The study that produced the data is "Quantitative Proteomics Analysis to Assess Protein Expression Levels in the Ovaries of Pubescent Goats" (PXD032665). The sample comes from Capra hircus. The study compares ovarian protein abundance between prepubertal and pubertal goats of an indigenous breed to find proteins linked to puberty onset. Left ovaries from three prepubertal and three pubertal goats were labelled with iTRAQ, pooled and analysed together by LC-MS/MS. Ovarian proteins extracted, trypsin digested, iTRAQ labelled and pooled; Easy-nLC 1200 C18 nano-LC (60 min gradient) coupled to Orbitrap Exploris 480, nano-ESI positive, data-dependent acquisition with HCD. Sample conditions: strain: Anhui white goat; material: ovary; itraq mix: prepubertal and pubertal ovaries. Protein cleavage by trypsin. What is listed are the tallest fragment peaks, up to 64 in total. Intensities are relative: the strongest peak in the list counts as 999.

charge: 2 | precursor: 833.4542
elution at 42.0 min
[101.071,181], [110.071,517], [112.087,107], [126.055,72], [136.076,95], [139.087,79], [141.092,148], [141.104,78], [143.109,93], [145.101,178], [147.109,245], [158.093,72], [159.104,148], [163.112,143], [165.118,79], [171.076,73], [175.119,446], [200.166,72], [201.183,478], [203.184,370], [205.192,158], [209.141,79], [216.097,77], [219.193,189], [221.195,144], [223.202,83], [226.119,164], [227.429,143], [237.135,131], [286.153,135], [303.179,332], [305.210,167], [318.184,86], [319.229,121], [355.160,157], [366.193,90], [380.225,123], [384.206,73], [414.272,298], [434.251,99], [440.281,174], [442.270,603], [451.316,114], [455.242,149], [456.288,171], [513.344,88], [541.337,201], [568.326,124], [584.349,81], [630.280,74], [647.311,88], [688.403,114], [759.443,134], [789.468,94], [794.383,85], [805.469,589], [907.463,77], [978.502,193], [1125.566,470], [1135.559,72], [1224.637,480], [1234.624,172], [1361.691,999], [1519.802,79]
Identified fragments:
175.119 → y1 +R
303.179 → y2 +Q
647.311 → y5 +NTE
794.383 → y6 +F
907.463 → y7 +I
978.502 → y8 +A
1125.566 → y9 +F
1224.637 → y10 +V
442.270 → b1 +(itraq8)-H
541.337 → b2 +V
688.403 → b3 +F
759.443 → b4 +A
158.093 → y1-NH3
286.153 → y2-NH3
630.280 → y5-NH3
414.272 → a1
513.344 → a2
101.071 → Q immonium
110.071 → H immonium
112.087 → R-NH3 immonium
Hits:
* (itraq8)-HVFAIFNTEQR	0.99
Formula: C69[13C]7H116N21[15N]O20 | Monoisotopic mass: 1664.8941 Da | Error: -0.2 ppm | Neutral mass: 1664.894 Da